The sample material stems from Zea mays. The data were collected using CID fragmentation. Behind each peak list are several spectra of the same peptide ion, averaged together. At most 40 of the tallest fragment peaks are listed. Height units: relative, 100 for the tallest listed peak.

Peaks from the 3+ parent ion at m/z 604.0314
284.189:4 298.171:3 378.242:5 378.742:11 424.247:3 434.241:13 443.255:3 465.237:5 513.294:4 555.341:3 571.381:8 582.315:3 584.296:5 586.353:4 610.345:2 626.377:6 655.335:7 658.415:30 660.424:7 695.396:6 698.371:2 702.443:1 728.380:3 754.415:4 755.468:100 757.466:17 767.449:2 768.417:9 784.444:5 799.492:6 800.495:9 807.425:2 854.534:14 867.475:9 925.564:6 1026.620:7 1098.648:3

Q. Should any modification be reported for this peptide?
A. No reportable modification.

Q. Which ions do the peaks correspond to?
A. 571.381 y5, 658.415 y6, 755.468 y7, 378.242 y7++, 854.534 y8, 925.564 y9, 1026.620 y10, 284.189 b3, 513.294 b6, 626.377 b7, 784.444 b9, 424.247 b5-H2O, 695.396 b8-H2O, 867.475 b10-H2O, 298.171 internal PSL

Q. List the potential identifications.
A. VAIASALSATAVPSLVLAR
ID confidence: high, 99%
Other candidates: none

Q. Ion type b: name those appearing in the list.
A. b3, b6, b7 and b9.

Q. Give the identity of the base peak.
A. Assignment for m/z 755.468: y7, i.e. the last 7 residues (PSLVLAR), charge 1+.